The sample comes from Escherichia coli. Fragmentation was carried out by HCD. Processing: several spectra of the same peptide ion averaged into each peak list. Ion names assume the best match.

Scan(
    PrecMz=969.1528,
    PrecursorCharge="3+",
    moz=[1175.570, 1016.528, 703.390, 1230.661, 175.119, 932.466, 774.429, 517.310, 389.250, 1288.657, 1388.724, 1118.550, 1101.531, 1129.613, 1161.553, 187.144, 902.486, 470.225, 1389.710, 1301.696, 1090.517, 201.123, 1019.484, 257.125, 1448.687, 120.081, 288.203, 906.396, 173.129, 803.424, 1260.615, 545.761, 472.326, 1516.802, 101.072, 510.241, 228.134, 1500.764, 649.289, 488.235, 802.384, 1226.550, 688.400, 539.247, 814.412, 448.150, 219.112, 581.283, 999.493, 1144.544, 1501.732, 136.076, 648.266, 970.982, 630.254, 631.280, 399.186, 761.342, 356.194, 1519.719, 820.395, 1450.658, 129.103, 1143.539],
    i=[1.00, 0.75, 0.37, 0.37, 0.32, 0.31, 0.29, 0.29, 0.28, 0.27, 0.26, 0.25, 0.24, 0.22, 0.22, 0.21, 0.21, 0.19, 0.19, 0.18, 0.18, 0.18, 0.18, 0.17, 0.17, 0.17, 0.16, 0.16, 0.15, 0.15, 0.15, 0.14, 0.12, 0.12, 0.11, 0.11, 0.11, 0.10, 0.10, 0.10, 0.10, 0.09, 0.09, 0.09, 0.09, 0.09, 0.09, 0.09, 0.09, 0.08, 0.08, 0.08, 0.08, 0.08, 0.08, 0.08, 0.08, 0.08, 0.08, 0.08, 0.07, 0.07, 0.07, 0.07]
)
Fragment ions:
101.072 → imm. Q
120.081 → imm. F
175.119 → y1+
219.112 → b2+
228.134 → int IN
288.203 → y2+
356.194 → int INQ
389.250 → y3+
517.310 → y4+
631.280 → b7-H2O+
649.289 → b7+
703.390 → y5+
774.429 → y6+
814.412 → y14-H2O++
902.486 → y7+
906.396 → b9+
999.493 → y8-NH3+
1016.528 → y8+
1019.484 → b10+
1090.517 → b11+
1129.613 → y9+
1143.539 → b12-H2O+
1144.544 → b12-H2O+ 13C
1161.553 → b12+
1230.661 → y10+
1260.615 → b13+
1301.696 → y11+
1388.724 → y12+
1389.710 → y12+ 13C
1516.802 → y13+
Best candidate: FASGSQAEQLAAVQ[+0.9840]QSATINQAWQTLR
Confidence: moderate, 80%
Close rivals: FASGSQAEQLAAVQQ[+0.9840]SATINQAWQTLR (very low, 15%)
The doubt is over which residue is modified.
Protein match: Co-chaperone protein HscB (hscB, P0A6L9)
Position in protein: 36-62
Taxon: Escherichia coli